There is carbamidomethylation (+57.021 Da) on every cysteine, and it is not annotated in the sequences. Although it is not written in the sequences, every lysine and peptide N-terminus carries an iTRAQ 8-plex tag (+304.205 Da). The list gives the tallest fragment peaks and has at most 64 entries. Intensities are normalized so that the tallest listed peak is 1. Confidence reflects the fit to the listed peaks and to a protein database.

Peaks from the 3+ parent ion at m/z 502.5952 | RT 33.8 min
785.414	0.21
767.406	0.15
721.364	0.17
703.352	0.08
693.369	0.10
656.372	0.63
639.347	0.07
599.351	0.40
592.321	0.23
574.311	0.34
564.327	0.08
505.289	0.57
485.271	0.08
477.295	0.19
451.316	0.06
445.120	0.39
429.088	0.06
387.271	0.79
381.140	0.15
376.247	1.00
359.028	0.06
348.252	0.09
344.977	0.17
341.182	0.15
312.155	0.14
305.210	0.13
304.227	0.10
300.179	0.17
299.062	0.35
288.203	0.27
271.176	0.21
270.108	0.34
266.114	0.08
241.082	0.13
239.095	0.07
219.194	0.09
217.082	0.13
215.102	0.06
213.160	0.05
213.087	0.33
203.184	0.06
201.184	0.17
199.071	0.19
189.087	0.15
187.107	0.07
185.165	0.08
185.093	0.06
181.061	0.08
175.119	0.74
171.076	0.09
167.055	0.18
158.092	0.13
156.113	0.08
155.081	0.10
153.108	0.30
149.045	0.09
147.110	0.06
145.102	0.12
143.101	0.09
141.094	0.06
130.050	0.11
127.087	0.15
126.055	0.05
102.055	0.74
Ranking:
- AESEEGPDVLR (prob. 99%)
Error: -2.5 ppm | Cleavages seen: 9 of 10 | Protein: Protein transport protein SEC23 (Sec23b, A0A8I5ZKS5) | Protein positions: 536-546 | Order not fixed by the main ion series: P7-D8
Annotated peaks:
- y1, 175.12
- y2, 288.20
- y3, 387.27
- y5, 599.35
- y5^2, 300.18
- y6, 656.37
- y7, 785.41
- b1, 376.25
- b2, 505.29
- b3, 592.32
- b4, 721.36
- y1-17, 158.09
- y2-17, 271.18
- y4-17, 485.27
- y6-17, 639.35
- y7-18, 767.41
- b3-18, 574.31
- b4-18, 703.35
- a1, 348.25
- a2, 477.30
- a3, 564.33
- a4, 693.37
- internal GP-28, 127.09
- internal GP, 155.08
- internal PD-28, 185.09
- internal VL-28, 185.17
- internal DV-28, 187.11
- internal ES-28, 189.09
- internal ES-18, 199.07
- internal PD, 213.09
- internal VL, 213.16
- internal DV, 215.10
- internal ES, 217.08
- internal GPD, 270.11
- internal PDV, 312.16
- imm(E), 102.06
- cleaved tag, 305.21

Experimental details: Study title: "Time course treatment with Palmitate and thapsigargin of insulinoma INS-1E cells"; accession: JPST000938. Source organism: Rattus rattus. Experimental condition: material: INS-1E insulinoma cells; strain: INS-1E. Protease used: trypsin. Note that the data were acquired on LTQ Orbitrap Velos with HCD fragmentation.